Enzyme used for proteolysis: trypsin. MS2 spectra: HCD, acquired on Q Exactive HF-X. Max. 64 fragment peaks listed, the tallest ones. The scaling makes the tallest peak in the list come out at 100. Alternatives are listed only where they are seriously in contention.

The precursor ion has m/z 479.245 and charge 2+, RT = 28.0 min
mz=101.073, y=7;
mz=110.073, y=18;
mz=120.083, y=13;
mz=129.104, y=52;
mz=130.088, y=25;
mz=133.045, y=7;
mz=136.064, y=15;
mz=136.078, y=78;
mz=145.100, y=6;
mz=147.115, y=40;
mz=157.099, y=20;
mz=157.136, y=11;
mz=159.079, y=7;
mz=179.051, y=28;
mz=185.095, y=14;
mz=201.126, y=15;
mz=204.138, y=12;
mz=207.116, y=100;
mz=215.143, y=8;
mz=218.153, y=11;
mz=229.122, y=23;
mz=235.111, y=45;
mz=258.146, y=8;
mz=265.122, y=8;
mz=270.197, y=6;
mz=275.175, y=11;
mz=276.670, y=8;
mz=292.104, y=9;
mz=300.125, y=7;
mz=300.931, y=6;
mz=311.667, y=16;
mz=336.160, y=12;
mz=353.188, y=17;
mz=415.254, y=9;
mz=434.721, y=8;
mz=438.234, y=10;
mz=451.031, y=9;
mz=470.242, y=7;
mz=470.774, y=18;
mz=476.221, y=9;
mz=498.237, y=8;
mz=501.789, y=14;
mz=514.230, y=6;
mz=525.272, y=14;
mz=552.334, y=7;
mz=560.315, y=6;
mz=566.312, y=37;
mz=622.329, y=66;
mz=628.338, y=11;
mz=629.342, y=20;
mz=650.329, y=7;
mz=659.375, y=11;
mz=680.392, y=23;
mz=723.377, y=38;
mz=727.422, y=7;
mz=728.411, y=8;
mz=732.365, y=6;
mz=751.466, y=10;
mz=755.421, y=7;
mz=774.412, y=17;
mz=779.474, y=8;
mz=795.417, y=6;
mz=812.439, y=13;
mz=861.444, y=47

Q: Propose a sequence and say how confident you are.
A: AYTPSYQK, firm

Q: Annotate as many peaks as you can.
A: y1 = 147.12, y2 = 275.18, y4 = 525.27, y5 = 622.33, y5++ = 311.67, y6 = 723.38, b2 = 235.11, b3 = 336.16, y1-H2O = 129.10, y1-NH3 = 130.09, y2-NH3 = 258.15, y6-H2O++ = 353.19, y7-H2O++ = 434.72, a2 = 207.12, precursor-H2O++ = 470.24, int(PS-CO) = 157.10, int(PS) = 185.10, int(YT) = 265.12, int(PSYQ) = 476.22, imm Q = 101.07, imm Y = 136.08